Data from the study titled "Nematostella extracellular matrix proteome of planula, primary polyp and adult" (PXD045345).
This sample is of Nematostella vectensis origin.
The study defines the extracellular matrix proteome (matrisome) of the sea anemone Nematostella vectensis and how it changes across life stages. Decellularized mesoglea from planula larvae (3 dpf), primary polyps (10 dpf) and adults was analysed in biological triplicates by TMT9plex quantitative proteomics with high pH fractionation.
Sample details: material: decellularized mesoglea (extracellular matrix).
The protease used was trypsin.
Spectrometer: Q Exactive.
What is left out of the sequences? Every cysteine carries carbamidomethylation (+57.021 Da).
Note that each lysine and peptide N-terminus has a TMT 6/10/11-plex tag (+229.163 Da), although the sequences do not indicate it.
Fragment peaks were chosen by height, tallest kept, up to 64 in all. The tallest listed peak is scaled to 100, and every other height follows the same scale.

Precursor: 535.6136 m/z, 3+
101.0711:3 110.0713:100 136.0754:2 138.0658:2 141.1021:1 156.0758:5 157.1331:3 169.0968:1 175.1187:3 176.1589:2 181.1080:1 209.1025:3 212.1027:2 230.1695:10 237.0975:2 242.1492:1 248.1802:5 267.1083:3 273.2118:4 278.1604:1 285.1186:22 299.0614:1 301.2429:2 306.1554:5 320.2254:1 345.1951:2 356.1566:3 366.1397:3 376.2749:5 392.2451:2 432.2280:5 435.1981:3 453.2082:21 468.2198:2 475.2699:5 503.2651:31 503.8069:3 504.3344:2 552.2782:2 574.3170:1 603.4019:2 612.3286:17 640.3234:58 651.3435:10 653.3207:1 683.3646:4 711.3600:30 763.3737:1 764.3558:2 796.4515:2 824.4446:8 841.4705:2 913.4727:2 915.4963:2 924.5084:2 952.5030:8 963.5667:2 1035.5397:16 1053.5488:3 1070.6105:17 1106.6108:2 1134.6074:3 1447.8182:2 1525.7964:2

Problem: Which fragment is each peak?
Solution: {"y2 +HE": 285.1186, "y3 +A": 356.1566, "y4 +P": 453.2082, "y5 +V": 552.2782, "y6 +T": 653.3207, "b1 +D": 345.1951, "b2 +S": 432.2280, "b3 +A": 503.2651, "b4 +H": 640.3234, "b5 +A": 711.3600, "b6 +L": 824.4446, "b7 +Q": 952.5030, "b8 +T": 1053.5488, "y2-H2O": 267.1083, "y4-H2O": 435.1981, "y7-H2O": 763.3737, "y7-NH3": 764.3558, "b8-H2O": 1035.5397, "b9-H2O": 1134.6074, "a3": 475.2699, "a4": 612.3286, "a5": 683.3646, "a6": 796.4515, "a7": 924.5084, "PA-CO internal": 141.1021, "PA internal": 169.0968, "AH-CO internal": 181.1080, "AH internal": 209.1025, "LQ internal": 242.1492, "PAH internal": 306.1554, "imm(Q)": 101.0711, "imm(H)": 110.0713, "cleaved tag": 230.1695}

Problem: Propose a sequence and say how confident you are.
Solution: DSAHALQTVPAHE [0.99]

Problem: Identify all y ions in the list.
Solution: y2, y3, y4, y5 and y6.

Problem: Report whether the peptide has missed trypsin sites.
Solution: No, none.

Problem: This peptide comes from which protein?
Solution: 6-phosphofructo-2-kinase domain-containing protein (NEMVEDRAFT_v1g234745, A7S156), residues 436 to 448.

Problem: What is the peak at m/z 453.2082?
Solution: Peak at m/z 453.2082, assigned y4: the last 4 residues (PAHE), charge 1+.